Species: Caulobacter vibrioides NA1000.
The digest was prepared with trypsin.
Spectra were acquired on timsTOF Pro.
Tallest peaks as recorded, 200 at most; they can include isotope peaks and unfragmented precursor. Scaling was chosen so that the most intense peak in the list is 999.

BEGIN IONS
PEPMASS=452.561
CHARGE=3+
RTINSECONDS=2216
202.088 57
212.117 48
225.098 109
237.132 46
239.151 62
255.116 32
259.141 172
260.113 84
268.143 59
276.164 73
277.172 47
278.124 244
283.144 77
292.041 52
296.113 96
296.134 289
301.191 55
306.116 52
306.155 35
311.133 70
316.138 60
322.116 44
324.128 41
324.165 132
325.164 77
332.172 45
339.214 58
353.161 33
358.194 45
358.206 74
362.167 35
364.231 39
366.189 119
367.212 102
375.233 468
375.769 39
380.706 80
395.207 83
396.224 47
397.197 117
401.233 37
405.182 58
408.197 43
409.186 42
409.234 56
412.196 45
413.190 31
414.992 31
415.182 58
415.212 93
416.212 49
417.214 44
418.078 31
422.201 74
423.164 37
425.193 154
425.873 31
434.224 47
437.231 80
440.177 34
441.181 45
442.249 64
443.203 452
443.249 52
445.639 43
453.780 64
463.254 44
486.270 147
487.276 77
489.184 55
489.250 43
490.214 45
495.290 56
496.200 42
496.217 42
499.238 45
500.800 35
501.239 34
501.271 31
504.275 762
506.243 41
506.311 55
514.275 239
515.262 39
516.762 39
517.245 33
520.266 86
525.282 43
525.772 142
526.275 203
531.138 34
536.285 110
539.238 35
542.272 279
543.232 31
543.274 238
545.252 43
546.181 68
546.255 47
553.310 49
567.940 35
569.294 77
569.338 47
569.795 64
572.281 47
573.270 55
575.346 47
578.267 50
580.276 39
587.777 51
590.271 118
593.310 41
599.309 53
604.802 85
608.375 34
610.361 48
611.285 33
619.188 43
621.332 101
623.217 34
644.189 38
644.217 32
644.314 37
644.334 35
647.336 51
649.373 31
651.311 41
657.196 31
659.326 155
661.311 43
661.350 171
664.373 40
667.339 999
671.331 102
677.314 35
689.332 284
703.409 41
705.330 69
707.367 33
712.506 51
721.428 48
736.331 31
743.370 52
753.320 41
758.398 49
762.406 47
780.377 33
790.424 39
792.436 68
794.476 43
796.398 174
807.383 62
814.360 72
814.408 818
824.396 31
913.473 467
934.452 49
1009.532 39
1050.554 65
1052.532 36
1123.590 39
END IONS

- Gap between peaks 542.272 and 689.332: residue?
  The gap amounts to 147.060; the matching residue is phenylalanine (F) at residue mass 147.068.

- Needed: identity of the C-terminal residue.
  The residue is arginine (R).

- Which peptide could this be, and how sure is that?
  FASHVFYEVTR
Assignment confidence: secure
Alternatives: none

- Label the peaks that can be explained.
  - 225.098: int(SH)
- 237.132: int(HV)
- 259.141: y2-NH3
- 276.164: y2
- 278.124: int(ASH-H2O)
- 296.134: int(ASH)
- 306.155: int(SHV-H2O)
- 324.165: int(SHV)
- 325.164: y5-H2O(2+)
- 358.206: y3-NH3
- 375.233: y3
- 425.193: b4-H2O
- 440.177: int(FYE)
- 443.203: b4
- 486.270: y4-H2O
- 487.276: y4-H2O 13C
- 504.275: y4
- 514.275: a5
- 516.762: y8-H2O(2+)
- 525.772: y8(2+)
- 542.272: b5
- 569.294: y9(2+)
- 569.795: y9(2+) 13C
- 604.802: y10(2+)
- 667.339: y5
- 671.331: b6-H2O
- 689.332: b6
- 796.398: y6-H2O
- 814.408: y6
- 913.473: y7
- 1050.554: y8

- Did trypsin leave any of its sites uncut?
  No, none.

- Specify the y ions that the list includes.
  y2, y3, y4, y5, y6, y7, y8, y9 and y10.

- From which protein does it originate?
  4-hydroxy-2-oxoglutarate aldolase/2-dehydro-3-deoxyphosphogluconate aldolase (CCNA_01562, A0A0H3C6Y5), residues 52 to 62.

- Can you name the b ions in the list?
  b4, b5 and b6.